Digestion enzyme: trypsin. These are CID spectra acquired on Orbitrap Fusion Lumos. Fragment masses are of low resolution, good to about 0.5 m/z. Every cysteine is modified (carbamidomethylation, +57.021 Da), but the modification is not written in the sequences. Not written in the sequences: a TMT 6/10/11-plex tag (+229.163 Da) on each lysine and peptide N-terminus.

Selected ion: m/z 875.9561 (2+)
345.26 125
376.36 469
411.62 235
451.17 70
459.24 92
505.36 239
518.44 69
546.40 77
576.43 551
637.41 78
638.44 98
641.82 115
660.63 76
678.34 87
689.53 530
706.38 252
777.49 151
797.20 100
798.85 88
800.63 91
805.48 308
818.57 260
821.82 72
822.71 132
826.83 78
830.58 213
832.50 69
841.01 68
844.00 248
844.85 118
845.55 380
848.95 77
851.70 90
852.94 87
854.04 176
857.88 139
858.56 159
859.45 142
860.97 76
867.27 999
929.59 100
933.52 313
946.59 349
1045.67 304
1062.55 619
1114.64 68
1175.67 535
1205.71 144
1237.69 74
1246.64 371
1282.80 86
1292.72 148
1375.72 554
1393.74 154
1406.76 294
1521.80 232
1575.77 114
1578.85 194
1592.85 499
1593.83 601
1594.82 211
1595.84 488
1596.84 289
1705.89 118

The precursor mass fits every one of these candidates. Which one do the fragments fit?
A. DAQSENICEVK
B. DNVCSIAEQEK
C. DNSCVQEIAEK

C, namely DNSCVQEIAEK.

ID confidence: 99%
Ion assignments:
376.36  y1
505.36  y2
576.43  y3
689.53  y4
818.57  y5
946.59  y6
1045.67  y7
1205.71  y8
1292.72  y9
1406.76  y10
345.26  b1
459.24  b2
546.40  b3
706.38  b4
805.48  b5
933.52  b6
1062.55  b7
1175.67  b8
1246.64  b9
1375.72  b10
800.63  y5-H2O
929.59  y6-NH3
518.44  a3
678.34  a4
777.49  a5
867.27  p-H2O++